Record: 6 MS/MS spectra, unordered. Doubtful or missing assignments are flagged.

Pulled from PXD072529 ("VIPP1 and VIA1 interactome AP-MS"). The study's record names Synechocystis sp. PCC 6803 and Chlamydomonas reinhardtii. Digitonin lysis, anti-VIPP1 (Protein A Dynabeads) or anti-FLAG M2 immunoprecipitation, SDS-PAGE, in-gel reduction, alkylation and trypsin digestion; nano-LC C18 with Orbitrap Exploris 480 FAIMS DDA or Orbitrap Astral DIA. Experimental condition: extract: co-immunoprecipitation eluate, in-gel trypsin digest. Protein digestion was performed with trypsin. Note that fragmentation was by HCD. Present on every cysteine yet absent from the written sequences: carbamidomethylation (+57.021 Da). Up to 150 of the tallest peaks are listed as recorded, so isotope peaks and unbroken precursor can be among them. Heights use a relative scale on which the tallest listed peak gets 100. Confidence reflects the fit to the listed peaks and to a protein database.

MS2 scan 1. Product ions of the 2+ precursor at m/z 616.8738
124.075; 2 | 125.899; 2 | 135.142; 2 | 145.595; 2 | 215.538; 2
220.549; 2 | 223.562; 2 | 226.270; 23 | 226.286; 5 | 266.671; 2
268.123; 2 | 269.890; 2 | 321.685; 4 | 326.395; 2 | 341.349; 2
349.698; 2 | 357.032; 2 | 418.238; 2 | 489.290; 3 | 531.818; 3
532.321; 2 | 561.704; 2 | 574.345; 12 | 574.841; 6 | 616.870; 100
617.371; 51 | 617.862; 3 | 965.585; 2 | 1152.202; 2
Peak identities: nothing assigned
Peptide call: none found

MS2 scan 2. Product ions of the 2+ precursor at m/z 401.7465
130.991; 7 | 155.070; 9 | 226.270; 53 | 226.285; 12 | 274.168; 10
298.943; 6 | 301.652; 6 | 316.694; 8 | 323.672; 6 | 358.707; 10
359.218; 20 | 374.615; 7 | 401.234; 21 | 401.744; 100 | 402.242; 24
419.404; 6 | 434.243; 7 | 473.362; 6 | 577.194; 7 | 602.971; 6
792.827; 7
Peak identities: nothing assigned
Peptide call: unassigned

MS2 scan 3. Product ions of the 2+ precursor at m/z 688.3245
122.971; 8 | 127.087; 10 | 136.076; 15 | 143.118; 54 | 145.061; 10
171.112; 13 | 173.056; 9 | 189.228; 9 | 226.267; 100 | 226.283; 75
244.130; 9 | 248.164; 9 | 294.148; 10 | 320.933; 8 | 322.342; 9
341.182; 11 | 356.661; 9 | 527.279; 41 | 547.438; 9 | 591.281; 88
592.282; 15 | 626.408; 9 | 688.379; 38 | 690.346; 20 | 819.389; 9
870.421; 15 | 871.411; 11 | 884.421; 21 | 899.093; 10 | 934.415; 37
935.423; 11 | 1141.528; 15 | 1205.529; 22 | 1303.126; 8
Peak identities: nothing assigned
Peptide call: no confident match

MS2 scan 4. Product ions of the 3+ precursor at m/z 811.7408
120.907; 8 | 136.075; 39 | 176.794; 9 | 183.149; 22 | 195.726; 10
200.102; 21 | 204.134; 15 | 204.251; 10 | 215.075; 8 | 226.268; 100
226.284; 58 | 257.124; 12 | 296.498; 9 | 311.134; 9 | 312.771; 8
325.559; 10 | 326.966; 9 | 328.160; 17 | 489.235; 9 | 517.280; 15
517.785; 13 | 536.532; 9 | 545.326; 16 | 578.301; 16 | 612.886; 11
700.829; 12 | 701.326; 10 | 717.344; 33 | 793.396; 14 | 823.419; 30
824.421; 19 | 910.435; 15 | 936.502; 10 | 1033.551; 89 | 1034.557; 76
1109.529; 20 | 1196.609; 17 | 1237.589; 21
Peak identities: nothing assigned
Peptide call: unassigned

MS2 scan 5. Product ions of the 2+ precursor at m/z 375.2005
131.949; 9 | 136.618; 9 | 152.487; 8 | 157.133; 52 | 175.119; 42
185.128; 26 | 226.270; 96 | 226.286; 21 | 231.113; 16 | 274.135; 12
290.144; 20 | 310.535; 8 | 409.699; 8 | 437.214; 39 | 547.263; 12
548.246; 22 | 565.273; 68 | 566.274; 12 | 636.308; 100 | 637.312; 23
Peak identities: 636.31 y6; 565.27 y5; 157.13 a2; 175.12 y1; 185.13 b2; 637.31 y6 M+1; 548.25 y5-17; 290.14 y2; 547.26 y5-18; 274.14 y5-18^2; 566.27 y5 M+1
Peptide call: LAGFADR (prob. 70%)

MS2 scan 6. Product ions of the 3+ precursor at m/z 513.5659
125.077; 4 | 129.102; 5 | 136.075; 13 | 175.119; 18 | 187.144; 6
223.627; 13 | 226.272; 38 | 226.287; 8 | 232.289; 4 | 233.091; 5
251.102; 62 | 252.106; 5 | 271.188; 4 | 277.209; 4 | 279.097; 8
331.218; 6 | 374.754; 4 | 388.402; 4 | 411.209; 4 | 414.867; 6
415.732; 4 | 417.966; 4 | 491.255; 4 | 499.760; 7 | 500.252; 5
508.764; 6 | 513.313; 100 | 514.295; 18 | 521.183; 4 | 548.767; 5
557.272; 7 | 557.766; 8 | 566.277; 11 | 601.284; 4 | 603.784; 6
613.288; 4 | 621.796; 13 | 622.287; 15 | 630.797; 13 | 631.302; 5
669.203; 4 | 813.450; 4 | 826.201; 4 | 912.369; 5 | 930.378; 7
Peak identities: 251.10 a2; 175.12 y1; 622.29 y10-17^2; 136.08 imm. Y; 621.80 y10-18^2; 630.80 y10^2; 223.63 y3^2; 566.28 y9^2; 279.10 b2; 557.77 y9-17^2; 499.76 y8-18^2; 557.27 y9-18^2; 331.22 y2; 508.76 y8^2; 252.11 a2 M+1; 631.30 y10^2 M+1; 500.25 y8-17^2; 415.73 y6^2
Peptide call: DYEDGELRDDRR (prob. 95%)
Backbone bonds with an ion: 7 of 11